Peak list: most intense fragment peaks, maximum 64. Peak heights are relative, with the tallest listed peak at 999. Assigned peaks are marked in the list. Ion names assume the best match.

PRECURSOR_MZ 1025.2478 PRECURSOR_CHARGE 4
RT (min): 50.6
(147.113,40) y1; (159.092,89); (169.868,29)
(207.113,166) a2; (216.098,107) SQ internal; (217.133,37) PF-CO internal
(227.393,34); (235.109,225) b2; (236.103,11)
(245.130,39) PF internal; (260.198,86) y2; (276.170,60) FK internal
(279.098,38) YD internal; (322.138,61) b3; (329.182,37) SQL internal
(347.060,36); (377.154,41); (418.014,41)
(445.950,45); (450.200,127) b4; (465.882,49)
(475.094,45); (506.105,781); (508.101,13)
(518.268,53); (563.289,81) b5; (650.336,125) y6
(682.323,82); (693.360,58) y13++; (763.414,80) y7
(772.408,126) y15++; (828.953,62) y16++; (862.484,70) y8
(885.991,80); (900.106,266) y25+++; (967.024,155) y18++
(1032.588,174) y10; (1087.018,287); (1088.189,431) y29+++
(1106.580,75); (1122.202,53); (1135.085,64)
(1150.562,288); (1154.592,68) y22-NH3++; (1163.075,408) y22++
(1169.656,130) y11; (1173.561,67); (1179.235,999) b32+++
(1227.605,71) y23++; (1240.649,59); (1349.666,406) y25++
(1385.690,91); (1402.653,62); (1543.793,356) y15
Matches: {"YASQLSSVFKEC[Carbamidomethyl]PFEGGYDYLIGTSEHGLVISSSELK": "very strong, 99%"}
Molecular formula: C184H277N43O61S
Calculated monoisotopic mass: 4096.9616 Da
Error: +0.1 ppm
Intensity explained: 67%
Cleavages seen: 20 of 36
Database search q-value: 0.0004
Measured neutral mass: 4096.962 Da

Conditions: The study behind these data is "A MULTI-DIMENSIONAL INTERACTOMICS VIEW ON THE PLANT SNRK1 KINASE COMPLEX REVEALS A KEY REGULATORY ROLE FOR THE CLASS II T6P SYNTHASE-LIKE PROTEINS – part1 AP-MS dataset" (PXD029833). Sample species: Arabidopsis thaliana. Digestion of the proteins employed trypsin.